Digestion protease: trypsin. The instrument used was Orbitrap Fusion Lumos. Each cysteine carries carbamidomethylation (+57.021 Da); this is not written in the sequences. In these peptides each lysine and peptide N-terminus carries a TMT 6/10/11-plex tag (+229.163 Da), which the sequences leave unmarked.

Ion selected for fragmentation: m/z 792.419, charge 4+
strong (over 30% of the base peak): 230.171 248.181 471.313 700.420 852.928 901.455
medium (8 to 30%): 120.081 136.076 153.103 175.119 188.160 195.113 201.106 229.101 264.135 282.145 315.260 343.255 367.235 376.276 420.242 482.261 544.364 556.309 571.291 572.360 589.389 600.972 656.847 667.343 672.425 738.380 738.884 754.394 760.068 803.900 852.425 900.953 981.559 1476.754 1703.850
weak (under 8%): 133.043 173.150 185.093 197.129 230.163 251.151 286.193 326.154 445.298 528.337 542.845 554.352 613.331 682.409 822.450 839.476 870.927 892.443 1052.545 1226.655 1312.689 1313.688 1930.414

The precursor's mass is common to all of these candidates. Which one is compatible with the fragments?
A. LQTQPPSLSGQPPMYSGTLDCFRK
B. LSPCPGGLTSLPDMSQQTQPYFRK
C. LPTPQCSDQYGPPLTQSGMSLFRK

(A)
Matched b and y ion counts: 17 for A, 3 for B and 2 for C.

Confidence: secure, 99%
Peak annotations:
| m/z | ion |
|---|---|
| 120.081 | imm(F) |
| 133.043 | imm(C(cam)) |
| 136.076 | imm(Y) |
| 230.171 | intact tag |
| 264.135 | internal-PPS-H2O |
| 282.145 | internal-PPS |
| 315.260 | a(1) |
| 326.154 | internal-PPM |
| 343.255 | b(1) |
| 376.276 | y(1) |
| 420.242 | y(4)^2 |
| 471.313 | b(2) |
| 482.261 | internal-PPSLS |
| 544.364 | a(3) |
| 554.352 | b(3)-H2O |
| 572.360 | b(3) |
| 600.972 | y(13)^3 |
| 613.331 | y(8)^2 |
| 656.847 | y(9)^2 |
| 672.425 | a(4) |
| 682.409 | b(4)-H2O |
| 700.420 | b(4) |
| 738.380 | y(10)^2 |
| 738.884 | y(10)^2 13C |
| 803.900 | y(11)^2 |
| 822.450 | y(4)-NH3 |
| 839.476 | y(4) |
| 852.425 | y(12)^2 |
| 852.928 | y(12)^2 13C |
| 892.443 | y(13)-NH3^2 |
| 900.953 | y(13)^2 |
| 901.455 | y(13)^2 13C |
| 981.559 | b(7) |
| 1312.689 | y(9) |
| 1313.688 | y(9) 13C |
| 1703.850 | y(12) |